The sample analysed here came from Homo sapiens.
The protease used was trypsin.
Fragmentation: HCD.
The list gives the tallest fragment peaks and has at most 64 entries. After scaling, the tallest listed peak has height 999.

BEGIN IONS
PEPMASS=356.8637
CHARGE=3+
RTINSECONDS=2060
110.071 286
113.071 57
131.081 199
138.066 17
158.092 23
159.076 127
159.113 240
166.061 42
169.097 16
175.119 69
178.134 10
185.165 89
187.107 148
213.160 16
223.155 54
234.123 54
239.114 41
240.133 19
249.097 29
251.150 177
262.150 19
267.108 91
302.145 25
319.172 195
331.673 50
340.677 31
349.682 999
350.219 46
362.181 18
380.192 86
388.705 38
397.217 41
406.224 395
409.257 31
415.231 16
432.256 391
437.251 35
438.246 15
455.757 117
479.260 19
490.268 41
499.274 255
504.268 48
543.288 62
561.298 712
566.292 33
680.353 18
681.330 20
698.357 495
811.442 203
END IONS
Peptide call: ASVLHQ[+0.9840]LGSR
Chance of being right: 0.99
Chemical formula: C45H77N15O15
Calculated monoisotopic mass: 1067.5724 Da
Backbone bonds with an ion: 9 of 9
Source protein: Mitogen-activated protein kinase 15 (MAPK15, Q8TD08)
Protein positions: 251-260
Organism: Homo sapiens
Measured neutral mass: 1067.569 Da
Peak identities: 110.071 (immonium H), 131.081 (a2), 158.092 (y1-NH3), 159.076 (b2), 159.113 (internal SV-CO), 169.097 (internal SV-H2O), 175.119 (y1), 185.165 (internal VL-CO), 187.107 (internal SV), 213.160 (internal VL), 223.155 (internal LH-CO), 239.114 (internal HQ[+0.9840]-CO), 240.133 (b3-H2O), 251.150 (internal LH), 262.150 (y2), 267.108 (internal HQ[+0.9840]), 302.145 (y3-NH3), 319.172 (y3), 340.677 (y6-H2O(2+)), 349.682 (y6(2+)), 350.219 (internal VLH), 380.192 (internal LHQ[+0.9840]), 397.217 (y7-H2O(2+)), 406.224 (y7(2+)), 415.231 (y4-NH3), 432.256 (y4), 437.251 (internal SVLH), 455.757 (y8(2+)), 479.260 (internal VLHQ[+0.9840]), 499.274 (y9(2+)), 543.288 (y5-H2O), 561.298 (y5), 680.353 (y6-H2O), 681.330 (y6-NH3), 698.357 (y6), 811.442 (y7)